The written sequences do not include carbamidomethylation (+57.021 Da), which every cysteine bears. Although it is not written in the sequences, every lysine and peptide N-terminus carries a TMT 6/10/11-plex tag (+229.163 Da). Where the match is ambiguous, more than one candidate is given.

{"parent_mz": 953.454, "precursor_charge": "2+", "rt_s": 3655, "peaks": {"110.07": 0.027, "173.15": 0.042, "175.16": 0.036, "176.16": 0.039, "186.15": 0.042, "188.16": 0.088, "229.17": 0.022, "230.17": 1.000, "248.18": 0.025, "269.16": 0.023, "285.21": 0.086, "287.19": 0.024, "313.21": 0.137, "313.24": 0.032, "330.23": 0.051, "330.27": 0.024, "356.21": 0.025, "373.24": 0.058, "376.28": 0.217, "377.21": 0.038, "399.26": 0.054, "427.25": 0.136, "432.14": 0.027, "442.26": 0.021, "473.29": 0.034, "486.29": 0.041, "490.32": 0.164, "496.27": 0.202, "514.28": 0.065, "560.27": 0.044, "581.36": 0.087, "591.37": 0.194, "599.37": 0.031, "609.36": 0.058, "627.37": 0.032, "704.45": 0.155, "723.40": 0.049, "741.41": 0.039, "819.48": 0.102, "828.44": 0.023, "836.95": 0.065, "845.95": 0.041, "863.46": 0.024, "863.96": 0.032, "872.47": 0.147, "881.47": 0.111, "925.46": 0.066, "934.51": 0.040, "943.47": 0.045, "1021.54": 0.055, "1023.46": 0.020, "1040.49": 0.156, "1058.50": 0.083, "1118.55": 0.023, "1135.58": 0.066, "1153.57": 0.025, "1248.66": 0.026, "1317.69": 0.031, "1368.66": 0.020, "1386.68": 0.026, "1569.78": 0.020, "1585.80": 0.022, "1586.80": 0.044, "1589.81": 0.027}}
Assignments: 230.17 is tag ion, 376.28 is y1, 377.21 is b1, 427.25 is b2-CH4SO, 432.14 is internal NSDD, 473.29 is y2-NH3, 490.32 is y2, 560.27 is b3-H3PO4, 591.37 is y3, 704.45 is y4, 819.48 is y5, 934.51 is y6, 1021.54 is y7, 1118.55 is y8-NH3, 1135.58 is y8, 1248.66 is y9, 1317.69 is y10-H3PO4
Proposed sequence: M[Oxidation]NS[Phospho]INSDDITNK [99%]
Share of listed intensity explained: 49% | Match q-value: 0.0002 | Source protein: Uncharacterized protein (PF3D7_1221300, Q8I5K0) | Residues: 256-267 | Protein's organism: Plasmodium falciparum | Precursor neutral mass: 1904.893 Da | Order not fixed by the main ion series: N2-S3

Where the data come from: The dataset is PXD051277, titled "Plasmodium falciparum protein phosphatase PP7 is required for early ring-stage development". The specimen is from Plasmodium falciparum 3D7. Sample conditions: strain: 3D7 DiCre PP7-HA:loxP; material: schizonts (saponin-lysed parasite pellet); medium: RPMI 1640 with Albumax II in human erythrocytes; extract: SMOAC phosphopeptide enrichment, basic reversed-phase fractionation; tmt channels: vehicle (DMSO) vs rapamycin-induced PP7 disruption, 5 each; fraction: fraction 4. Enzymatic digestion was performed using trypsin. Fragmentation: HCD; instrument: Orbitrap Eclipse.